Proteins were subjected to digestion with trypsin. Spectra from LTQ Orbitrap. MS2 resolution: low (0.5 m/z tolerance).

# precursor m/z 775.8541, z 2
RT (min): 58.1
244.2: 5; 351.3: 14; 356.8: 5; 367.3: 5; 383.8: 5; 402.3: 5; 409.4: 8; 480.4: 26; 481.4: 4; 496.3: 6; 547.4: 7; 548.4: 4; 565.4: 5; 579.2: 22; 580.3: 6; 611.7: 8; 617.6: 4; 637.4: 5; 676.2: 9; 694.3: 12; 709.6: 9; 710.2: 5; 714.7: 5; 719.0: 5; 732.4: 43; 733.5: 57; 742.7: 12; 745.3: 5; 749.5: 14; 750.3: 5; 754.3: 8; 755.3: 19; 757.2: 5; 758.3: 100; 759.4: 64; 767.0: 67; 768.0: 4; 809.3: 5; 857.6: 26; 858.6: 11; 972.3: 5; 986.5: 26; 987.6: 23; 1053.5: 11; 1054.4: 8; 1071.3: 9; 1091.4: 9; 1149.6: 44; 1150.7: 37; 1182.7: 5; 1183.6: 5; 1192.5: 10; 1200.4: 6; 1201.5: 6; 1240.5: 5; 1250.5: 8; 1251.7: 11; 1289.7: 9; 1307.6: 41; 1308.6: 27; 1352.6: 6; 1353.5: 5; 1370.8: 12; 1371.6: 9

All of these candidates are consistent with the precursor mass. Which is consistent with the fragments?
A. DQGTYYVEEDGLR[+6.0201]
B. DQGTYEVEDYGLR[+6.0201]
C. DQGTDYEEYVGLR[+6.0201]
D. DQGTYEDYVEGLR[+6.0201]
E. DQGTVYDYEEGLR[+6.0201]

Candidate D.

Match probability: 99%
Fragment assignments: 244.2 [b2]; 351.3 [y3]; 402.3 [b4]; 480.4 [y4]; 481.4 [y4 isotope]; 547.4 [b5-H2O]; 565.4 [b5]; 694.3 [b6]; 709.6 [y12-H2O++]; 767.0 [precursor-H2O++]; 809.3 [b7]; 857.6 [y7]; 858.6 [y7 isotope]; 972.3 [b8]; 986.5 [y8]; 1053.5 [b9-H2O]; 1149.6 [y9]; 1150.7 [y9 isotope]; 1183.6 [b10-NH3]; 1200.4 [b10]; 1201.5 [b10 isotope]; 1240.5 [b11-NH3]; 1289.7 [y11-H2O]; 1307.6 [y11]; 1308.6 [y11 isotope]; 1352.6 [b12-H2O]; 1353.5 [b12-H2O isotope]; 1370.8 [b12]; 1371.6 [b12 isotope]